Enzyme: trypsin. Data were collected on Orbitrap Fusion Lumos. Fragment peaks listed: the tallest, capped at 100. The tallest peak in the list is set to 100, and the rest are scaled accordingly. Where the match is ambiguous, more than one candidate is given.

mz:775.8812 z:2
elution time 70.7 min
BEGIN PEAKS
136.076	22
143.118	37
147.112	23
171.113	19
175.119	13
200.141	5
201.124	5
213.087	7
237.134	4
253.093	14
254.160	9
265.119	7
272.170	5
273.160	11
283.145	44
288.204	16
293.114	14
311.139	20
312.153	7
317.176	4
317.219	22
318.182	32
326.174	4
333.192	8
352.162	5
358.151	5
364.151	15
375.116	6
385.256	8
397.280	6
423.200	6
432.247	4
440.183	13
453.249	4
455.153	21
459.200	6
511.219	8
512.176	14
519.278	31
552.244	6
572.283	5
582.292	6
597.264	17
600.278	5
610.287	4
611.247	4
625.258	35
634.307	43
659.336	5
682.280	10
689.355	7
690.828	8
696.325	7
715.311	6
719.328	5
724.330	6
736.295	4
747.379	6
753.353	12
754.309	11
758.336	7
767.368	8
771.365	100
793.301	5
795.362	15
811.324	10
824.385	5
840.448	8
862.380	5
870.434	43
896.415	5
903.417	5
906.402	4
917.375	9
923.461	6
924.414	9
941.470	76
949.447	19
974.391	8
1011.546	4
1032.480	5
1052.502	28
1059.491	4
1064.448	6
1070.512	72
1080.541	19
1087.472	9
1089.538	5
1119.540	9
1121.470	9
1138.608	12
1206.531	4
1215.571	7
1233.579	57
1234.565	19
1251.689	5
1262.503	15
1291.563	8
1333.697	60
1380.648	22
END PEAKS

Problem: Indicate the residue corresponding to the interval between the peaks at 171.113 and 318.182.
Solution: A gap of 147.069 fits phenylalanine (F), residue mass 147.068.

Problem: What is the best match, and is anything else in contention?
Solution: {"GIFYEAVHDSDGIK": "99%"}

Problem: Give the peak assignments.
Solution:
m/z 771.37: y7
m/z 941.47: y9
m/z 1070.51: y10
m/z 1233.58: y11
m/z 283.15: internal FY-CO
m/z 634.31: y6
m/z 870.43: y8
m/z 143.12: a2
m/z 318.18: b3
m/z 519.28: y5
m/z 1052.50: y10-H2O
m/z 147.11: y1
m/z 1380.65: y12
m/z 136.08: imm(Y)
m/z 317.22: y3
m/z 455.15: internal HDSD
m/z 311.14: internal FY
m/z 171.11: b2
m/z 364.15: internal YEA
m/z 293.11: internal YE
m/z 253.09: internal HD
m/z 440.18: internal FYE
m/z 753.35: y7-H2O
m/z 1291.56: b12
m/z 511.22: internal FYEA
m/z 690.83: y12++
m/z 767.37: p-NH3++
m/z 1215.57: y11-H2O
m/z 265.12: internal YE-CO
m/z 375.12: internal DSDG
m/z 423.20: internal AVHD
m/z 923.46: y9-H2O
m/z 582.29: a5
m/z 1032.48: b9
m/z 352.16: internal VHD
m/z 432.25: y4
m/z 237.13: internal VH
m/z 610.29: b5

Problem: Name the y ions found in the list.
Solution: y1, y3, y4, y5, y6, y7, y8, y9, y10, y11 and y12.

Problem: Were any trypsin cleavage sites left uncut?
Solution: No site was missed.

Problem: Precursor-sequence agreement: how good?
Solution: We calculate m/z 775.8779, so the error is +4.2 ppm.

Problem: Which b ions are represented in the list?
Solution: b2, b3, b5, b9 and b12.